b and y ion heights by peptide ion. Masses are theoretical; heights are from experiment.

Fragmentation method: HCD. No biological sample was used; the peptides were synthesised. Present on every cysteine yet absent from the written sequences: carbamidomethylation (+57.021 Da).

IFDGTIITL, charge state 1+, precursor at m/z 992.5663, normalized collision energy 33
233.150	16	y2
261.160	69	b2
346.234	5	y3
376.187	43	b3
433.208	14	b4
534.256	100	b5
647.340	48	b6

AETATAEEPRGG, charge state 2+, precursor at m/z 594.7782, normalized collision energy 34
201.087	64	b2
289.162	1	y3
302.135	32	b3
358.172	2	y7(2+)
373.172	6	b4
386.215	86	y4
408.696	4	y8(2+)
474.219	5	b5
515.257	31	y5
545.257	1	b6
644.300	59	y6
715.337	77	y7
816.385	100	y8
887.422	42	y9
988.469	42	y10

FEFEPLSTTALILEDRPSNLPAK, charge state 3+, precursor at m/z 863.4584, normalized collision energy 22
147.113	1	y1
277.118	55	b2
315.203	2	y3
424.187	16	b3
428.287	1	y4
441.761	1	y8(2+)
553.229	31	b4
563.796	1	y10(2+)
620.338	1	y11(2+)
650.282	1	b5
676.880	1	y12(2+)
726.414	1	y7
733.422	1	y13(2+)
763.366	2	b6
768.941	1	y14(2+)
819.465	3	y15(2+)
850.398	1	b7
869.989	5	y16(2+)
882.516	1	y8
913.505	8	y17(2+)
970.047	4	y18(2+)
1018.573	100	y19(2+)
1083.094	14	y20(2+)
1156.628	31	y21(2+)
1221.150	1	y22(2+)
1221.631	2	b22(2+)
1239.669	1	y11

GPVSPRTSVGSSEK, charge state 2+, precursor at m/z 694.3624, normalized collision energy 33
147.113	90	y1
155.081	98	b2
254.150	38	b3
276.155	31	y2
341.182	26	b4
363.187	43	y3
450.219	23	y4
469.756	5	b10(2+)
507.241	36	y5
513.272	7	b11(2+)
524.275	21	y10(2+)
556.788	7	b12(2+)
567.791	55	y11(2+)
606.309	7	y6
617.325	6	y12(2+)
621.310	8	b13(2+)
665.852	36	y13(2+)
693.341	10	y7
695.383	7	b7
782.416	11	b8
794.389	7	y8
881.484	40	b9
938.505	32	b10
1025.537	43	b11
1047.543	68	y10
1112.569	45	b12
1134.575	73	y11
1233.643	22	y12
1241.612	100	b13

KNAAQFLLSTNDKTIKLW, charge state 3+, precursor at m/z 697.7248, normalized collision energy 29
205.097	100	y1
243.145	11	b2
314.182	9	b3
318.181	67	y2
330.677	10	b6(2+)
385.219	7	b4
387.219	18	b7(2+)
394.755	12	y6(2+)
443.761	7	b8(2+)
446.276	32	y3
452.269	4	y7(2+)
487.277	5	b9(2+)
509.290	6	y8(2+)
513.278	27	b5
559.360	8	y4
559.814	10	y9(2+)
594.822	8	b11(2+)
603.330	20	y10(2+)
659.872	11	y11(2+)
660.346	58	b6
716.414	9	y12(2+)
766.907	23	b14(2+)
773.430	56	b7
788.503	8	y6
789.948	11	y13(2+)
823.449	29	b15(2+)
853.977	8	y14(2+)
886.515	29	b8
887.497	50	b16(2+)
889.496	13	y15(2+)
903.530	9	y7
925.015	15	y16(2+)
944.039	22	b17(2+)
973.547	13	b9
982.036	26	y17(2+)
1017.573	11	y8
1074.594	3	b10
1118.620	10	y9
1188.637	4	b11
1205.652	20	y10
1303.664	6	b12
1318.737	11	y11
1431.759	4	b13

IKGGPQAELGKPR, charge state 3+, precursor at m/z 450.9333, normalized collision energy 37
175.119	35	y1
242.186	7	b2
272.172	42	y2
285.690	7	y5(2+)
291.174	6	b6(2+)
400.267	11	y3
457.288	100	y4
498.285	29	y9(2+)
555.307	16	y11(2+)
570.372	64	y5
619.354	20	y12(2+)
699.415	53	y6
770.452	61	y7
898.510	15	y8
1109.606	6	y11

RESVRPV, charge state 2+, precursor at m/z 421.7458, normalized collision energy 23
215.139	77	y2
286.151	7	b2
314.680	100	b5(2+)
363.206	9	b6(2+)
472.251	11	b4
557.341	23	y5
628.353	8	b5
686.383	27	y6

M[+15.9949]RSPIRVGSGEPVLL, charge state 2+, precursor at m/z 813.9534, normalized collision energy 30
245.186	29	y2
304.144	13	b2
391.176	11	b3
441.307	31	y4
529.282	5	b10(2+)
593.803	100	b11(2+)
601.313	5	b5
642.330	5	b12(2+)
691.864	15	b13(2+)
740.436	18	y14(2+)
748.406	31	b14(2+)
757.414	60	b6
771.425	5	y8
1026.594	4	y10
1236.731	17	y12
1323.763	25	y13

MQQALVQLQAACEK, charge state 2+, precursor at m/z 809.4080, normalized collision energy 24
147.113	9	y1
260.106	54	b2
276.155	11	y2
388.165	36	b3
436.186	35	y3
459.202	35	b4
507.223	20	y4
572.286	40	b5
578.260	32	y5
671.354	33	b6
679.858	14	y12(2+)
706.319	31	y6
799.413	26	b7
819.403	44	y7
912.497	12	b8
947.461	100	y8
1040.556	9	b9
1046.530	93	y9
1159.614	56	y10
1230.651	49	y11
1342.661	9	b12
1358.710	40	y12

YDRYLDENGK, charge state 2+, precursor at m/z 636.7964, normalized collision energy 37
147.113	77	y1
204.134	66	y2
318.177	21	y3
435.199	27	b3
447.220	17	y4
598.262	10	b4
711.346	14	b5
826.373	100	b6
955.416	40	b7
1069.458	21	b8

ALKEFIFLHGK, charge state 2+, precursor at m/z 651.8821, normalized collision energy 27
147.113	42	y1
185.128	14	b2
204.134	14	y2
341.193	26	y3
442.266	25	b4
559.821	100	y9(2+)
601.346	12	y5
714.430	12	y6
861.498	39	y7
990.541	75	y8
1099.630	10	b9
1118.636	12	y9

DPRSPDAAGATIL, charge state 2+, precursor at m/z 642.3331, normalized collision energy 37
132.102	10	y1
213.087	4	b2
245.186	48	y2
334.654	5	b6(2+)
346.234	2	y3
369.188	7	b3
370.172	36	b7(2+)
405.691	47	b8(2+)
434.201	85	b9(2+)
456.220	5	b4
469.720	19	b10(2+)
520.244	5	b11(2+)
553.273	100	b5
668.300	19	b6
739.337	40	b7
810.374	43	b8
867.396	54	b9
938.433	24	b10
1039.480	18	b11
1152.564	1	b12

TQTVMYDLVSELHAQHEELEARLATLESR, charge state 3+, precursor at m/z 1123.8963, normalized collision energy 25
230.114	31	b2
262.151	19	y2
331.161	20	b3
430.230	11	b4
508.796	9	y9(2+)
561.270	10	b5
629.859	5	y11(2+)
694.381	6	y12(2+)
724.333	6	b6
758.902	6	y13(2+)
827.431	10	y14(2+)
839.360	11	b7
891.461	14	y15(2+)
926.979	32	y16(2+)
952.444	7	b8
995.509	45	y17(2+)
1051.513	9	b9
1052.051	24	y18(2+)
1116.572	25	y19(2+)
1160.088	100	y20(2+)
1209.622	40	y21(2+)
1258.711	5	y11
1266.164	43	y22(2+)
1323.678	52	y23(2+)
1405.209	64	y24(2+)
1470.730	70	y25(2+)
1517.730	5	b13
1520.264	17	y26(2+)
1554.769	21	b27(2+)
1570.788	35	y27(2+)